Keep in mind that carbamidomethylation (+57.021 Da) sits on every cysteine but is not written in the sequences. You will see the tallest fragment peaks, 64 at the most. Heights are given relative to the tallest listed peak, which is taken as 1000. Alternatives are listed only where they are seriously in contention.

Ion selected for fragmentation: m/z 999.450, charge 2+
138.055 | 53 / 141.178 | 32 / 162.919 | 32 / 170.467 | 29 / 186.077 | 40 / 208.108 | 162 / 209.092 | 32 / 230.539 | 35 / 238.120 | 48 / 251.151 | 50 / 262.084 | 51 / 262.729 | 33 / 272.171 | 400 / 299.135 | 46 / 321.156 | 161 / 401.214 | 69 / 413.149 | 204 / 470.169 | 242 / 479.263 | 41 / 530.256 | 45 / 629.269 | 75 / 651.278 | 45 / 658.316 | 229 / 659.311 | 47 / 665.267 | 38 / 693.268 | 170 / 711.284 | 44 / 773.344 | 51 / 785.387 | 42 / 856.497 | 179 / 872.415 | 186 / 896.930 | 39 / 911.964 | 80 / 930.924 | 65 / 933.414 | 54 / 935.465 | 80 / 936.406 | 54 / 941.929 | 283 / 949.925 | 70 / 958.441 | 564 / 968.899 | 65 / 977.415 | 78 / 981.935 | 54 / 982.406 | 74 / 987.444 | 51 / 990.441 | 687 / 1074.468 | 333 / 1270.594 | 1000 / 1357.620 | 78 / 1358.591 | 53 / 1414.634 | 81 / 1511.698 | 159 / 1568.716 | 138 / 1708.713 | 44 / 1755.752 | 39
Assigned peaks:
- b2-18, 208.108
- b2-17, 209.092
- internal GM[Oxidation]G, 262.084
- y2, 272.171
- internal GPGS, 299.135
- y3, 401.214
- b4-17, 413.149
- b5-17, 470.169
- y4, 530.256
- y5, 658.316
- b8-17, 711.284
- y6, 773.344
- y7, 872.415
- y8, 987.444
- p-18(2+), 990.441
- y9, 1074.468
- y11, 1270.594
- y12, 1357.620
- y13, 1414.634
- y14, 1511.698
- y15, 1568.716
- b17-18, 1708.713
- y17-17, 1755.752
Call: QPGM[Oxidation]GPGSPVSDVDQEEPR, probability 0.99
Molecular formula: C81H128N24O33S
Share of listed intensity explained: 61%
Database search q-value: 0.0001

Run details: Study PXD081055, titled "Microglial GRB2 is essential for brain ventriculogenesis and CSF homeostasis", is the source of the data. The sample originates from Mus musculus. Conditions of this sample: material: whole brain; genotype: wild type (Grb2 fl/fl control). Digestion was done with trypsin. How were the spectra acquired? On Q Exactive Plus, using HCD.